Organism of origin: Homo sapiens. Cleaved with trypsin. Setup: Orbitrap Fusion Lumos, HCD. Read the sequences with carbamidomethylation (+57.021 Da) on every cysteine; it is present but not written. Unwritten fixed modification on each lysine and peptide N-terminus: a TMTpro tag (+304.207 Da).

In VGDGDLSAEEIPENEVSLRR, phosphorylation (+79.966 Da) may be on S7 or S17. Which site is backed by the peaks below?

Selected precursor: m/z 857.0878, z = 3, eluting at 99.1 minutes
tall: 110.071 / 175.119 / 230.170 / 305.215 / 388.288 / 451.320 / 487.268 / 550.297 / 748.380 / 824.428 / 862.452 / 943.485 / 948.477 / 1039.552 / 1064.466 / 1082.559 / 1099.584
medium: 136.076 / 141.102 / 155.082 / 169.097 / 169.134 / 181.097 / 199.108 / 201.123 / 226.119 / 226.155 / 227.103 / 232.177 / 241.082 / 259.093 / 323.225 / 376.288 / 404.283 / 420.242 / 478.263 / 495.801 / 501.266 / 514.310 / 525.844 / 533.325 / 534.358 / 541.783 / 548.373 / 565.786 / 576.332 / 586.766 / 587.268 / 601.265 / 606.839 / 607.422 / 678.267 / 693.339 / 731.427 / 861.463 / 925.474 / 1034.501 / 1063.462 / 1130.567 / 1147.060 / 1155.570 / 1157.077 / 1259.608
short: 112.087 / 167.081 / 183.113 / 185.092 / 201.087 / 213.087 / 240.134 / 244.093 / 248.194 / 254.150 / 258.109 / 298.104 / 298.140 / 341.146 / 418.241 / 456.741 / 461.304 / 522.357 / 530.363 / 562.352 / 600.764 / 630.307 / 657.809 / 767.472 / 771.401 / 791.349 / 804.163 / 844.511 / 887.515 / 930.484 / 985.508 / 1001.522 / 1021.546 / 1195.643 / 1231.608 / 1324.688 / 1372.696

The site is S7, and the peptide is written VGDGDLS[+79.9663]AEEIPENEVSLRR. The evidence from y9++ at 550.297, y10++ at 606.839 and y9 at 1099.584 fits S7 and not S17.

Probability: 99%
Annotation:
y1	175.119
y9	1099.584
y9++	550.297
y10++	606.839
y13++	771.401
b1	404.283
b2	461.304
b3	576.332
b5	748.380
b6	861.463
y4-NH3	514.310
y8-NH3	985.508
y9-NH3	1082.559
y9-NH3++	541.783
y10-NH3	1195.643
y11-NH3	1324.688
y15-H3PO4++	862.452
y17-H3PO4++	948.477
y19-H3PO4++	1034.501
b7-H3PO4	930.484
b8-H3PO4	1001.522
b9-H3PO4	1130.567
b10-H3PO4	1259.608
b11-H3PO4	1372.696
a1	376.288
p-H3PO4+++	824.428
internal PEN	341.146
imm R-NH3	112.087
intact tag	305.215